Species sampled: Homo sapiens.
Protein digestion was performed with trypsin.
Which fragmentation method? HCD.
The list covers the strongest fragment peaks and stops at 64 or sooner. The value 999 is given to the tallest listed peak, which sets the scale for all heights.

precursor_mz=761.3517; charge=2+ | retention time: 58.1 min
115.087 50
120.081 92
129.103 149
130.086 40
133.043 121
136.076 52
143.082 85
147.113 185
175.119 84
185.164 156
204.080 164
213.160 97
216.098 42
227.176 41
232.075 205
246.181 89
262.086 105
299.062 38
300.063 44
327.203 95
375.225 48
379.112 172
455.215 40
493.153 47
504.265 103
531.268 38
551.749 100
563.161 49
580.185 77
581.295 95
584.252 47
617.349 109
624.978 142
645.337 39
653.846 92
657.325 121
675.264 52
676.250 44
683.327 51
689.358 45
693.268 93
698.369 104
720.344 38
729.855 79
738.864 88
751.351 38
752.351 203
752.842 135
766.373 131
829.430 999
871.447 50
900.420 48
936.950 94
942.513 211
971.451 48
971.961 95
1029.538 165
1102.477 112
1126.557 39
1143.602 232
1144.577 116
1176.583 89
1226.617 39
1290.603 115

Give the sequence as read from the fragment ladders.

Precursor: m/z 761.3517; charge: 2+; neutral mass: 1520.689 Da.

y series from the C-terminal end, starting value H2O + H+ (19.018):
y1 147.113: +128.095 = K
y2 246.181: +99.068 = V
y3 375.225: +129.044 = E
y4 504.265: +129.040 = E
y5 617.349: +113.084 = L/I
y7 829.430: +212.081 = perhaps D + P (order unknown)
y8 942.513: +113.083 = L/I
y9 1029.538: +87.025 = S
Remainder from the last y ion to MH+: 492.16 = a stretch that the mass alone does not identify

For the b series, read from the N-terminus and start from a proton (1.007):
b2 232.075: +231.068 = perhaps A + C(+57.02) (order unknown)
b3 379.112: +147.037 = M(+15.99)
b4 493.153: +114.041 = N
b5 580.185: +87.032 = S
b6 693.268: +113.083 = L/I

From these steps alone: <gap 231.068>M[Oxidation]NSL<gap 212.081>LEEVK. L stands for leucine or isoleucine, which have the same mass.

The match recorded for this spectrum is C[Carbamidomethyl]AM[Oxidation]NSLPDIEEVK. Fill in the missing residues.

C[Carbamidomethyl]A weighs 231.068, for the gap of 231.068.
PD weighs 212.080, for the gap of 212.081.
The whole peptide comes to 1520.685 Da, against 1520.689 measured.

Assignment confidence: confident, 99%
Fragment annotation: y7 829.430; y8 942.513; b2 232.075; prec-H2O^2 752.351; y1 147.113; b3 379.112; y9 1029.538; a2 204.080; y1-H2O 129.103; prec-NH3^2 752.842; a1 133.043; y5 617.349; internal-M[Oxidation]N 262.086; y4 504.265; b6 693.268; y2 246.181; b5 580.185; b6-H2O 675.264; internal-PDIEEV 683.327; b5-NH3 563.161; y3 375.225; internal-PDIEE 584.252; b4 493.153; internal-PDIE 455.215; y1-NH3 130.086; y10-NH3 1126.557